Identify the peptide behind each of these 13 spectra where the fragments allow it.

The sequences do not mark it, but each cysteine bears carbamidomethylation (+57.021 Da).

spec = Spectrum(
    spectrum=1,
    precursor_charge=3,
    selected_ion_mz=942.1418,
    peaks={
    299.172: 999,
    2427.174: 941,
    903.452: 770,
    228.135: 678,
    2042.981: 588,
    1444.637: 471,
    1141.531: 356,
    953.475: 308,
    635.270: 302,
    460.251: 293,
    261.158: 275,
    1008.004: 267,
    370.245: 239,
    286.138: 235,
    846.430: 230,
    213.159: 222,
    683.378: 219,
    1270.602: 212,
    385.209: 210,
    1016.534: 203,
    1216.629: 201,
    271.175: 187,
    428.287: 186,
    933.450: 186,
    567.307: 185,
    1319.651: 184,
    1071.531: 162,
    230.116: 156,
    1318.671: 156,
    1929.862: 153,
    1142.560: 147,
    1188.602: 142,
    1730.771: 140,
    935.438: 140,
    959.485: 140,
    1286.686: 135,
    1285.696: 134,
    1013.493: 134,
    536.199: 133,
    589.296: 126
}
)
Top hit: AGVAVGDLVLSIDGISTDGMNHLEAQNK [90%]
Chemical formula: C119H198N34O43S; Bonds covered: 12 of 27; Protein's organism: Danio rerio
Fragment matches:
ion	m/z
LV internal	213.16
b3	228.14
y2	261.16
a4	271.18
GDL internal	286.14
b4	299.17
VGDL internal	385.21
y4	460.25
y5	589.30
b8	683.38
y8	953.48
y19-NH3 2+	1013.49
y20 2+	1071.53
y10	1141.53
y13	1444.64
y18	1929.86
y19	2042.98
y23	2427.17

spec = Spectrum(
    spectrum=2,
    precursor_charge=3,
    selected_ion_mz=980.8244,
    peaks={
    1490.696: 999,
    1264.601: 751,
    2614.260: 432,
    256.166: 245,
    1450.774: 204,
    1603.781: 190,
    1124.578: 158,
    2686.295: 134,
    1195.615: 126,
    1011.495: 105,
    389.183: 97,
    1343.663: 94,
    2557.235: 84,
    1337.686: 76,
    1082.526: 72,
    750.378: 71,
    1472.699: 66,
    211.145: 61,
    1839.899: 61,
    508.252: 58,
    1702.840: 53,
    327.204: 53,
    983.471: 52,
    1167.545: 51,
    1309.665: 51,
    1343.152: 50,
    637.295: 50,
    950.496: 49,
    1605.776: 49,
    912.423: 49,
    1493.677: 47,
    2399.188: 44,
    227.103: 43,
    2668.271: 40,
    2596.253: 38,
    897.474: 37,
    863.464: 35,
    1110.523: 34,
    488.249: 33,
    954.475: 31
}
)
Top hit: AALAGGTTMIVDHVIPEPGCSLLEAFDR [99%]
Chemical formula: C128H206N34O41S2; Bonds covered: 16 of 27; Protein's organism: Danio rerio
Fragment matches:
ion	m/z
IP internal	211.15
PE internal	227.10
b3	256.17
b4	327.20
y4	508.25
y5	637.30
y6	750.38
y7	863.46
y8	950.50
y9	1110.52
y10	1167.55
y11	1264.60
b14	1337.69
y25 2+	1343.15
y25 2+ M+1	1343.66
b15	1450.77
y13-H2O	1472.70
y13	1490.70
y14	1603.78
y15	1702.84
y16	1839.90
y21	2399.19
y23	2557.24
y24-H2O	2596.25
y24	2614.26
y25-NH3	2668.27

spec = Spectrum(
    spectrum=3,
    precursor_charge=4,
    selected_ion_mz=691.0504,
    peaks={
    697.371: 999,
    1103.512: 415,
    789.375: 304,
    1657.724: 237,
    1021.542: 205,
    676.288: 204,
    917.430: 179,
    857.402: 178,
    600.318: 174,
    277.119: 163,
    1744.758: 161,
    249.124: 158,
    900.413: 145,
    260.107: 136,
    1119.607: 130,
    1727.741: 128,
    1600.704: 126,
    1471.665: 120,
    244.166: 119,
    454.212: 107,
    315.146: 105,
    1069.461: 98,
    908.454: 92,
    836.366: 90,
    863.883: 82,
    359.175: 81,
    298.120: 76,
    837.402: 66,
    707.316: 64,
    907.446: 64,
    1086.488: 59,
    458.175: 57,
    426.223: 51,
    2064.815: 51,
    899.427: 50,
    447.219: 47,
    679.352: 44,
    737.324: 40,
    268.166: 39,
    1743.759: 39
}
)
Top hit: KCDVGFELAEHANEGSCCPPCVPK [90%]
Chemical formula: C114H177N33O39S4; Bonds covered: 10 of 23; Protein's organism: Danio rerio
Fragment matches:
ion	m/z
y2	244.17
FE-CO internal	249.12
CV internal	260.11
FE internal	277.12
PPCV internal	454.21
y5	600.32
y6	697.37
b6	707.32
b7	836.37
y7	857.40
b16-H2O 2+	863.88
b13	1471.67
b14	1600.70
b15	1657.72
b16-NH3	1727.74
b16	1744.76
b18	2064.82

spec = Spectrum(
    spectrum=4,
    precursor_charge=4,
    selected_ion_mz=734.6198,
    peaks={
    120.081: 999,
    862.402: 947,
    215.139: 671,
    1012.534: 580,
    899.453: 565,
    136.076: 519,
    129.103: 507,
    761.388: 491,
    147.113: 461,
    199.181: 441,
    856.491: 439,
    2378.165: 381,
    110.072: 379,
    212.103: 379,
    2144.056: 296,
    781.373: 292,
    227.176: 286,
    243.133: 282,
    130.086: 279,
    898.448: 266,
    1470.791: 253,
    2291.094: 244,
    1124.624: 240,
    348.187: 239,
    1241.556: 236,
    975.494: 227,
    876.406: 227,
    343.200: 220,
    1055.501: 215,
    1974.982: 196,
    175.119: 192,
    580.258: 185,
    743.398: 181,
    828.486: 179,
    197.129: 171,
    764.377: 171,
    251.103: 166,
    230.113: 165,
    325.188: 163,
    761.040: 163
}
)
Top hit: ELFPAPHGDDESAVLHGLRPGTEYTVK [60%] / TIQIDNTDAEGRLILADALCYAHSFK [5%]
Another sequence also explains some of the peaks.
Fragment matches, assuming the first:
ion	m/z
imm. H	110.07
imm. F	120.08
y1-H2O	129.10
y1-NH3	130.09
imm. Y	136.08
y1	147.11
a2	215.14
b2	243.13
y21 3+	761.04
y25 3+	898.45
y13	1470.79
y20	2144.06
y22	2378.17

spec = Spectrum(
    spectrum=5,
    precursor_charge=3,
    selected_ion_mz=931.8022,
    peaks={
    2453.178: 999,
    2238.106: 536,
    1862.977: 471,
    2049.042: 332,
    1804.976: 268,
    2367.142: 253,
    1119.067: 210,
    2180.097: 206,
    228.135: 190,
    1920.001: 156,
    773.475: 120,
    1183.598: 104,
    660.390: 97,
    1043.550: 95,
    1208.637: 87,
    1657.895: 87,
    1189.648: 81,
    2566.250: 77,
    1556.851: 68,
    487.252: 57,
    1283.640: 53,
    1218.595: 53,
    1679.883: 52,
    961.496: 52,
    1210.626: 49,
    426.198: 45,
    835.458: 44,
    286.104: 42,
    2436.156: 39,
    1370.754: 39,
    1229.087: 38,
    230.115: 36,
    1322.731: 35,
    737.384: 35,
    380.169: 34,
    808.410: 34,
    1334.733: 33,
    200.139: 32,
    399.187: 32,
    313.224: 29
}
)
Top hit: GGIISEGMEDFTGGIAYSLPVSSRPPR [90%]
Chemical formula: C122H193N33O40S; Bonds covered: 10 of 26; Protein's organism: Danio rerio
Fragment matches:
ion	m/z
a3	200.14
b3	228.14
y21 2+	1119.07
y22 2+	1183.60
y23-NH3 2+	1218.60
y24 2+	1283.64
y15	1556.85
y16	1657.90
y17	1804.98
y18	1920.00
y19	2049.04
y20	2180.10
y23-NH3	2436.16
y23	2453.18
y24	2566.25

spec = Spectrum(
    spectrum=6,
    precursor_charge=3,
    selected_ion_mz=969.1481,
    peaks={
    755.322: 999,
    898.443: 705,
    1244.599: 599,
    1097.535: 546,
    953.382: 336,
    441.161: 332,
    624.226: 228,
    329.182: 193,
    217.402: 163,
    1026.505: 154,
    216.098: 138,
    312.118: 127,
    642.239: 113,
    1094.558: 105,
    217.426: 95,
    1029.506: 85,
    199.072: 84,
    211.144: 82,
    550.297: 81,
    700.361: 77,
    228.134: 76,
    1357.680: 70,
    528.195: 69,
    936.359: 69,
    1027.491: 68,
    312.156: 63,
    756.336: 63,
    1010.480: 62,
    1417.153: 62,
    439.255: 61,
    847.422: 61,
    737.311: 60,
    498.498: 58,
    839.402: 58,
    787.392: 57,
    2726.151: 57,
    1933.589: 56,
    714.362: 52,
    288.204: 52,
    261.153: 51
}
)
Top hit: TTEGTPLLDAASLDYLFAQGQYDFLR [90%]
Chemical formula: C132H197N31O43; Bonds covered: 8 of 25; Protein's organism: Danio rerio
Fragment matches:
ion	m/z
y2	288.20
PLLD internal	439.26
y4	550.30
b7	700.36
y7	898.44
y8	1026.51
y19-H2O 2+	1094.56
y9	1097.54
y10	1244.60
y11	1357.68

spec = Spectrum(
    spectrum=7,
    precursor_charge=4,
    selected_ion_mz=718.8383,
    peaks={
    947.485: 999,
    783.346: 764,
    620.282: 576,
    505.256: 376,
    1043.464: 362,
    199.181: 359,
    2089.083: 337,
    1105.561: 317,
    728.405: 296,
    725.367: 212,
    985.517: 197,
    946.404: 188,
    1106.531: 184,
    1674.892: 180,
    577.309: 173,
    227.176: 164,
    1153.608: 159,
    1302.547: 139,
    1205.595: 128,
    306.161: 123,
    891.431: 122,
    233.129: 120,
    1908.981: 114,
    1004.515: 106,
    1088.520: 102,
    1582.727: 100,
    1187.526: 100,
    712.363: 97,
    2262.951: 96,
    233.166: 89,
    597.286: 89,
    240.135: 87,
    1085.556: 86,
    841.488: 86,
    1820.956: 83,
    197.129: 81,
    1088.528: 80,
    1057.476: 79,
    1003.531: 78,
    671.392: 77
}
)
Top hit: IITSPVFTDCHSLVDSGPYYDACVR [90%]
Chemical formula: C126H190N32O41S2; Bonds covered: 8 of 24; Protein's organism: Danio rerio
Fragment matches:
ion	m/z
a2	199.18
b2	227.18
y4	505.26
y5	620.28
y6	783.35
b8-H2O	841.49
y7	946.40
y8	1043.46
y10	1187.53
y11	1302.55

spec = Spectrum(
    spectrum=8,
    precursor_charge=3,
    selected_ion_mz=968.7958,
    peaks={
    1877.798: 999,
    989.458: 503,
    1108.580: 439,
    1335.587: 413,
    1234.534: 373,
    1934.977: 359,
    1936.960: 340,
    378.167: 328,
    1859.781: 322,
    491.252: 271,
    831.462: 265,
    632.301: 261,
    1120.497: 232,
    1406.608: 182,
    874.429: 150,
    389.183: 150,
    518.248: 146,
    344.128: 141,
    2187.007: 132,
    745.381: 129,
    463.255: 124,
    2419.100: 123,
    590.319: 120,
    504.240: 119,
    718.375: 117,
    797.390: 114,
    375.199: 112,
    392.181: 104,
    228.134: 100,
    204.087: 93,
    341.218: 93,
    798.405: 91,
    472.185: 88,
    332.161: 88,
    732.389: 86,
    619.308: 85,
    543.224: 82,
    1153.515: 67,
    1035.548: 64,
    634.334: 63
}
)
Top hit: VDYIVQLPVPMDQATNMDELQEAER [99%]
Chemical formula: C124H198N32O44S2; Bonds covered: 16 of 24; Protein's organism: Danio rerio
Fragment matches:
ion	m/z
VQ internal	228.13
IVQ internal	341.22
PMD internal	344.13
y3	375.20
b3	378.17
DYI internal	392.18
a4	463.26
PMDQ internal	472.19
b4	491.25
y4	504.24
PMDQA internal	543.22
b5	590.32
y5	632.30
b6	718.38
y6	745.38
b7	831.46
y7	874.43
y8	989.46
y9	1120.50
y10	1234.53
y11	1335.59
y12	1406.61
y16-H2O	1859.78
y16	1877.80
y19	2187.01

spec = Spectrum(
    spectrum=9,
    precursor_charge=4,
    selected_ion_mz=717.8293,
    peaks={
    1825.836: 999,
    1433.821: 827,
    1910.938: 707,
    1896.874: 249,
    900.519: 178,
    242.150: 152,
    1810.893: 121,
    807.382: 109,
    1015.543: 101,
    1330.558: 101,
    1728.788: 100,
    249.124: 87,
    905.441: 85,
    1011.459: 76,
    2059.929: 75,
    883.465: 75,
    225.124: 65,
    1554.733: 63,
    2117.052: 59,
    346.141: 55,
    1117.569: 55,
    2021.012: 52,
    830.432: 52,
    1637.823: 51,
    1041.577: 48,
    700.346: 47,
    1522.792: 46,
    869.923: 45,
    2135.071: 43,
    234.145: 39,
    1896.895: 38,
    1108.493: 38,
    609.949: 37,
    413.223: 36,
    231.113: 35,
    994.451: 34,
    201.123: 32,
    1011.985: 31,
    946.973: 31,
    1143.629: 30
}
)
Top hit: EFSISGSTYAPDGQVCHEGKPVQCSK [60%]
Fragment matches:
ion	m/z
y2	234.15
a2	249.12
b3-H2O	346.14
y6-H2O	700.35
y14 2+	807.38
y15	1728.79
y16	1825.84
y17	1896.87
y18	2059.93

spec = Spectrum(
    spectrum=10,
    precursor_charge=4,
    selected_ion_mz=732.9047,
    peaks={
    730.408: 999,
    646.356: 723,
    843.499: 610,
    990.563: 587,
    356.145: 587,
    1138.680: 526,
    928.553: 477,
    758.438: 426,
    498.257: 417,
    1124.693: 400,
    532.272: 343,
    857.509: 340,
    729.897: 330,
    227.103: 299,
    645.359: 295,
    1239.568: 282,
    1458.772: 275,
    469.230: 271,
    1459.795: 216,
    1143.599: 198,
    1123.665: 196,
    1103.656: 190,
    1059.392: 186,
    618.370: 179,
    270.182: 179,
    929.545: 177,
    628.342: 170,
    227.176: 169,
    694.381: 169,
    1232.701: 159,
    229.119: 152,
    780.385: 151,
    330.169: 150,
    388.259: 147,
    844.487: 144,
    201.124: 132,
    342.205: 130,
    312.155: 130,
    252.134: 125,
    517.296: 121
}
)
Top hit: LAAFSGVPATLDITLPEELFLNIDAAVK [90%]
Chemical formula: C136H218N30O41; Bonds covered: 9 of 27; Protein's organism: Danio rerio
Fragment matches:
ion	m/z
TLD-H2O internal	312.16
TLD internal	330.17
LDI internal	342.21
PEE internal	356.15
y4	388.26
LPEE internal	469.23
PATLD internal	498.26
b7-H2O	628.34
b7	646.36
y13 2+	729.90
y7	730.41
y8	843.50
y9	990.56
y10	1103.66
b12	1143.60
y11	1232.70
y13	1458.77

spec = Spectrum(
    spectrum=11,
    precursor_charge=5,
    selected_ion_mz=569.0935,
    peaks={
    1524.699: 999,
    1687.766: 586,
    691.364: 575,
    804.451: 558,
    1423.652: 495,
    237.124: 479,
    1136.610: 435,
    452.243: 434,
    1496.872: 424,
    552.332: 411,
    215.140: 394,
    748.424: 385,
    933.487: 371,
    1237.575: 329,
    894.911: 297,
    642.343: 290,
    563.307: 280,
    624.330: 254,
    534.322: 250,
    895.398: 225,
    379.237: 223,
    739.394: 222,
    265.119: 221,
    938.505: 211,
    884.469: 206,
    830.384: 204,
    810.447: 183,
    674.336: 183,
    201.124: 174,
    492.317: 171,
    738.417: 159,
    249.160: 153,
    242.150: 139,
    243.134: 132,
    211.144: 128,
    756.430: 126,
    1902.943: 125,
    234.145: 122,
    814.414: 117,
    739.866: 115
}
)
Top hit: IAPPLALTYLTYTWGNHVHEECKK [90%]
Chemical formula: C131H197N33O36S; Bonds covered: 8 of 23; Protein's organism: Danio rerio
Fragment matches:
ion	m/z
b4	379.24
b5	492.32
y6	830.38
y14 2+	894.91
y10	1237.58
y11	1423.65
y12	1524.70
y13	1687.77

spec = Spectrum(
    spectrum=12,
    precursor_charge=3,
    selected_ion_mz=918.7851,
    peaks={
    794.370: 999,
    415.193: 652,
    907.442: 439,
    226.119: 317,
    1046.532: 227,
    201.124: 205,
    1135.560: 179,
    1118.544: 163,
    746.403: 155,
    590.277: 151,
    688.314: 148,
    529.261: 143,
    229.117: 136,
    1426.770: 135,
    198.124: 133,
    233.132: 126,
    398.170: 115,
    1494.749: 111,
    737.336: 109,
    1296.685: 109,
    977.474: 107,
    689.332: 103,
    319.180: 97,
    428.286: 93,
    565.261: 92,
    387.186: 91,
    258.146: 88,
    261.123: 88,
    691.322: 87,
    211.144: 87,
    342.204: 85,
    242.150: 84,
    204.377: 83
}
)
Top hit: SINDVEEFIATDTAIDILGFNAEEK [90%]
Chemical formula: C121H188N28O45; Bonds covered: 8 of 24; Protein's organism: Danio rerio
Fragment matches:
ion	m/z
b2	201.12
VE internal	229.12
y2-H2O	258.15
IDI internal	342.20
y3-H2O	387.19
b5	529.26
y5	590.28
y6	737.34
y7	794.37
y8	907.44
b10	1118.54
y10	1135.56

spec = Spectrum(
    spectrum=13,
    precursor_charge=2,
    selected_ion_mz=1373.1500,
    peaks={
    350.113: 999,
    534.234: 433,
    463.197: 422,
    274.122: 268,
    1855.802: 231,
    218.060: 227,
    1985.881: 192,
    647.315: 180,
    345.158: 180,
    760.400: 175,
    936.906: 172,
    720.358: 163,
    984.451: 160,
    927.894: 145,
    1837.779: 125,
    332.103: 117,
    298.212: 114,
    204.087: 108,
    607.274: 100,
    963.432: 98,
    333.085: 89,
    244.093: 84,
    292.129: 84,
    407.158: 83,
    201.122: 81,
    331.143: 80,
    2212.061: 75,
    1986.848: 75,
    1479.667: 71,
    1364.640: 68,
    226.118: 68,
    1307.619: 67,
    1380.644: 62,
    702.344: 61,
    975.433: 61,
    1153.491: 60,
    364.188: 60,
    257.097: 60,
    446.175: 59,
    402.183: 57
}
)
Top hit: SLYQDIQDDTKGDYETILLALCGN [99%]
Chemical formula: C118H185N29O44S; Bonds covered: 14 of 23; Protein's organism: Danio rerio
Fragment matches:
ion	m/z
b2	201.12
CG internal	218.06
QD internal	244.09
LC internal	274.12
YQ internal	292.13
LLA internal	298.21
LCG internal	331.14
y3-H2O	332.10
y3-NH3	333.09
ALC internal	345.16
y3	350.11
b3	364.19
ALCG internal	402.18
YQD internal	407.16
y4-NH3	446.18
y4	463.20
y5	534.23
b5	607.27
y6	647.32
b6-H2O	702.34
b6	720.36
y7	760.40
b16-H2O 2+	927.89
b16 2+	936.91
b8	963.43
b17-H2O 2+	984.45
b11	1307.62
b12	1364.64
b13	1479.67
b16-NH3	1855.80
b17	1985.88
b19	2212.06

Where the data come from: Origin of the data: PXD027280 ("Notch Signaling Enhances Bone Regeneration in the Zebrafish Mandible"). organism=Danio rerio. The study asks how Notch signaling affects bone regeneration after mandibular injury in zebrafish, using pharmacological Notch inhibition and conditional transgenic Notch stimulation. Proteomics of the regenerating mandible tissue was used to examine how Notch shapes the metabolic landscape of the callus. The proteins underwent trypsin digestion. Data acquired on Q Exactive HF. Where isotope peaks gave a fragment's charge, it was converted to its singly charged m/z.